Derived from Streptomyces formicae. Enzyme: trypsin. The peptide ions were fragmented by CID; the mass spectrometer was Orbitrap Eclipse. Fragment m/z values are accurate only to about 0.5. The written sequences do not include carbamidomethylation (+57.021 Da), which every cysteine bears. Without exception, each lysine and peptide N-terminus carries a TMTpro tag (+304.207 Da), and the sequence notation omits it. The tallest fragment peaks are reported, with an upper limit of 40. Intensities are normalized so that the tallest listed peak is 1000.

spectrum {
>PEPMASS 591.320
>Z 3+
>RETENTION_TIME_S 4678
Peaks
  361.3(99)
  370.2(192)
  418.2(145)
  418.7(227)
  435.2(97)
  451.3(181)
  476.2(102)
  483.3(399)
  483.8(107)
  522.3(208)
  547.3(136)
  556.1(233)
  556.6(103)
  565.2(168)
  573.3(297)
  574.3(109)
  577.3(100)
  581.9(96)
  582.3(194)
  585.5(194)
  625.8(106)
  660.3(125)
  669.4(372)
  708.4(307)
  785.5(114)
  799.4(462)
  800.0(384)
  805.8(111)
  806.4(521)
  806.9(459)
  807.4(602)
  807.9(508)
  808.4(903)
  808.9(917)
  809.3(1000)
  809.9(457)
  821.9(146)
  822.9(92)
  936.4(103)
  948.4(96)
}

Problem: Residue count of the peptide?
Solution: The peptide has 11 residues.

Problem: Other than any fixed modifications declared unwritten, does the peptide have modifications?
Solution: No modifications to list.

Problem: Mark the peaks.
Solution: 435.2 [y(3)] | 522.3 [y(4)] | 708.4 [y(5)] | 807.4 [y(6)] | 936.4 [y(7)] | 565.2 [b(2)] | 361.3 [b(3)++] | 418.7 [b(4)++] | 483.3 [b(5)++] | 625.8 [b(7)++] | 669.4 [b(8)++] | 799.4 [b(10)++] | 547.3 [b(2)-H2O] | 418.2 [b(1) or y(3)-NH3] | 585.5 [precursor-H2O+++]

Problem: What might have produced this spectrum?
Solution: {"LFRDEVWSPYR": "99%"}

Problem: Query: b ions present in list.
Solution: b2, b3, b4, b5, b7, b8 and b10.

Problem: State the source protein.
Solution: Putative MerR-family transcriptional regulator (KY5_7100c, A0A291QKM2), residues 193 to 203.

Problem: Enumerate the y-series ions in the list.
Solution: y3, y4, y5, y6 and y7.

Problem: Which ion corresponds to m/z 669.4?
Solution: The peak at m/z 669.4 is the ion b(8)++, which here means the first 8 residues (LFRDEVWS), charge 2+.